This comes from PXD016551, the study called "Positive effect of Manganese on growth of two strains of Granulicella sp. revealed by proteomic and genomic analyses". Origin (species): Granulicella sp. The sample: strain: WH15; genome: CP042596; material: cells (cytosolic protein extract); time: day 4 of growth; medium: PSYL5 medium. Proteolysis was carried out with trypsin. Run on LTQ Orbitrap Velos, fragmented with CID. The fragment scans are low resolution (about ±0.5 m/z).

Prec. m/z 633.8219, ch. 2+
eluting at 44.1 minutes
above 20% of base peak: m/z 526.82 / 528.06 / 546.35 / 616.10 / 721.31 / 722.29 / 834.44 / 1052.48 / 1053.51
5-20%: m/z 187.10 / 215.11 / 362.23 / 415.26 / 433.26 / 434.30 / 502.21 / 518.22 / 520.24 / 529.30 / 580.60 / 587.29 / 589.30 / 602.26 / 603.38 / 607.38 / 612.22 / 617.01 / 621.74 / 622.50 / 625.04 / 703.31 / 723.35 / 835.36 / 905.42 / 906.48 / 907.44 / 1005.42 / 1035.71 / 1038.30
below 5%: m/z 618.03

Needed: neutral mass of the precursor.
Result 1265.629 Da; calc: (m/z − 1.00728) × 2.

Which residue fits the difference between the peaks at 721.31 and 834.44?
The gap comes to 113.13. The residue that fits is leucine or isoleucine (L/I), residue mass 113.08.

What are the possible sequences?
* TIFAISNEESR	0.99

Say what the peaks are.
y6 721.31, y9++ 526.82, y9 1052.48, y9 iso1 1053.51, y7 834.44, y6 iso1 722.29, b5 546.35, y8 905.42, b4-H2O 415.26, b4 433.26, a2 187.10, y7 iso1 835.36, prec-H2O++ 625.04, b3 362.23, y4-H2O 502.21, b2 215.11, y8 iso1 906.48, y4 520.24, b4 iso1 434.30, y6-H2O 703.31, b9 1005.42

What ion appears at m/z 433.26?
m/z 433.26 = b4; the first 4 residues (TIFA), charge 1+.

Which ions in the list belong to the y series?
y4, y6, y7, y8 and y9.

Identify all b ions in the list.
b2, b3, b4, b5 and b9.